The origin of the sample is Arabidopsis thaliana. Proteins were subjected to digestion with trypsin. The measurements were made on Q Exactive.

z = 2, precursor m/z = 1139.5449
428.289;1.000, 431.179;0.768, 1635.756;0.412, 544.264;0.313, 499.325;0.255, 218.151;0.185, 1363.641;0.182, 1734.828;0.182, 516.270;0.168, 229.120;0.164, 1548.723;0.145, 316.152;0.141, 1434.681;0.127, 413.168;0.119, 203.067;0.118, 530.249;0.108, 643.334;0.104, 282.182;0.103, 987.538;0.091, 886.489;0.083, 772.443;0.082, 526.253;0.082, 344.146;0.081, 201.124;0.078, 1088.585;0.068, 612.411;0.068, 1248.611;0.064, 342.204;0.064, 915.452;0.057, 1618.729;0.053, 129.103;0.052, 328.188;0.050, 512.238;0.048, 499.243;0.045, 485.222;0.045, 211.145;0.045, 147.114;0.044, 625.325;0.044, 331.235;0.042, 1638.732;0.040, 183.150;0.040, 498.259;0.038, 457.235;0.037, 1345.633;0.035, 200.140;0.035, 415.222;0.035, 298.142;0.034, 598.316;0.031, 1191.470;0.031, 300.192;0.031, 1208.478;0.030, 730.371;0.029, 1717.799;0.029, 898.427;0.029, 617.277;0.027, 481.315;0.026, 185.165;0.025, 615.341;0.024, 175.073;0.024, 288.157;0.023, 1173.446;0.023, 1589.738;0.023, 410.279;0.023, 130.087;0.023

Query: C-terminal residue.
Lysine, written K.

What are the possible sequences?
SDLDIVSNAS(fo)C(cam)TTNC(cam)LAPLAK (90%)

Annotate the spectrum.
428.289: y4, 431.179: b4, 1635.756: y15, 544.264: b5, 499.325: y5, 218.151: y2, 1363.641: y12, 1734.828: y16, 516.270: a5, 229.120: DL internal, 1548.723: y14, 316.152: b3, 1434.681: y13, 413.168: b4-H2O, 203.067: b2, 643.334: b6, 282.182: LAP internal, 987.538: y9, 886.489: y8, 772.443: y7, 526.253: b5-H2O, 344.146: DLD internal, 201.124: y2-NH3, 1088.585: y10, 612.411: y6, 1248.611: y11, 342.204: LDI internal, 915.452: b9, 1618.729: y15-NH3, 129.103: y1-H2O, 328.188: DIV internal, 211.145: PL internal, 147.114: y1, 625.325: b6-H2O, 331.235: y3, 183.150: PL-CO internal, 457.235: DLDI internal, 1345.633: y12-H2O, 200.140: y2-H2O, 415.222: DIVS internal, 298.142: b3-H2O, 300.192: IVS internal, 730.371: b7, 1717.799: y16-NH3, 898.427: b9-NH3, 615.341: a6, 175.073: a2, 288.157: a3, 410.279: y4-H2O, 130.087: y1-NH3